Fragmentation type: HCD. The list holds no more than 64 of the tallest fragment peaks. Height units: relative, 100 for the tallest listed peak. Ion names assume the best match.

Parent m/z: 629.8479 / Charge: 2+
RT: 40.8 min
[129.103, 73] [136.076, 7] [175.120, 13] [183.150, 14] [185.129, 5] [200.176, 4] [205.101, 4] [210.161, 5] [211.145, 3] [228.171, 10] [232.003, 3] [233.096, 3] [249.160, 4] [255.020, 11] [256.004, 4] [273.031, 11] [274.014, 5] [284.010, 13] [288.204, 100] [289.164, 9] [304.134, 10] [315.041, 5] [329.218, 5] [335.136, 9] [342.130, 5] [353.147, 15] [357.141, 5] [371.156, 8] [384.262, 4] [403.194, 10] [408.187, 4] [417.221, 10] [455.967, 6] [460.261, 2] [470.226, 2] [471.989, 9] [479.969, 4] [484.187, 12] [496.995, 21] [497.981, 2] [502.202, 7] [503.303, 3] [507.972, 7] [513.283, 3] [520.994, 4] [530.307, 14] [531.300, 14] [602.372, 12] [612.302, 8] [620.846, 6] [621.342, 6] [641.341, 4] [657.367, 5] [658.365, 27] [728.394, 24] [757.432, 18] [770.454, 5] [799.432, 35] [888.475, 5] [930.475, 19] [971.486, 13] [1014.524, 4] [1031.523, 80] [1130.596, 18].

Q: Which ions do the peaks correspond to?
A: 175.12 is y1 | 200.18 is a2 | 205.10 is int. TM-CO | 210.16 is b2-H2O | 211.15 is b2-NH3 | 228.17 is b2 | 233.10 is int. TM | 288.20 is y2 | 304.13 is int. TMA | 329.22 is b3 | 342.13 is int. PED | 460.26 is b4 | 503.30 is a5 | 513.28 is b5-H2O | 531.30 is b5 | 612.30 is y5-NH3 | 620.85 is parent-H2O++ | 621.34 is parent-H2O++ 13C | 728.39 is y6 | 799.43 is y7 | 930.48 is y8 | 971.49 is b9 | 1031.52 is y9 | 1130.60 is y10

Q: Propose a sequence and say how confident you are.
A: KVTMAVPEDLR
Confidence in the match: 0.99

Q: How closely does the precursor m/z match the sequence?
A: By calculation the m/z is 629.8448, which means an error of +4.9 ppm.

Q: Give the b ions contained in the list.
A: b2, b3, b4, b5 and b9.